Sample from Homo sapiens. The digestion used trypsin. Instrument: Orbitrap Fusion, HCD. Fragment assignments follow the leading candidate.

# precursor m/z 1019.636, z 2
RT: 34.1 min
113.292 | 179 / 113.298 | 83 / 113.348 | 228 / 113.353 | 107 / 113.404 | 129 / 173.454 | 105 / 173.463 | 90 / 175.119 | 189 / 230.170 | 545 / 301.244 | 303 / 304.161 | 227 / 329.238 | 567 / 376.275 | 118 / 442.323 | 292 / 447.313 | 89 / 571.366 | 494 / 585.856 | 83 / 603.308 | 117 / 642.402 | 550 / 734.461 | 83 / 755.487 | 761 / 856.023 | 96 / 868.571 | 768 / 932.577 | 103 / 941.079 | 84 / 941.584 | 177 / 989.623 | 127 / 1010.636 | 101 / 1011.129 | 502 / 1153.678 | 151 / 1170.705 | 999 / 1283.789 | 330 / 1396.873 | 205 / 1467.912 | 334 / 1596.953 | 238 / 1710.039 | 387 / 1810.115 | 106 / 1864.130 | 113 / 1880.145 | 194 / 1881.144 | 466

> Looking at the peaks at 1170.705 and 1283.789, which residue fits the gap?
Here the gap is 113.084, a match for leucine or isoleucine (L/I) with its residue mass of 113.084.

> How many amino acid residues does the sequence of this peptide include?
14 residues.

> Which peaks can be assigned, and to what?
y1 +R: 175.119
y2 +E: 304.161
y5 +GLE: 603.308
y8 +PLK[TMT6plex]: 1170.705
y8++: 585.856
y9 +L: 1283.789
y10 +L: 1396.873
y11 +A: 1467.912
y11++: 734.461
y12 +E: 1596.953
y13 +L: 1710.039
b1 +[TMT6plex]-V: 329.238
b2 +L: 442.323
b3 +E: 571.366
b4 +A: 642.402
b5 +L: 755.487
b6 +L: 868.571
b13++: 932.577
y8-NH3: 1153.678
a1: 301.244
prec-H2O++: 1010.636
prec-NH3++: 1011.129
intact tag: 230.170

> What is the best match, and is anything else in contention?
[TMT6plex]-VLEALLPLK[TMT6plex]GLEER, 0.99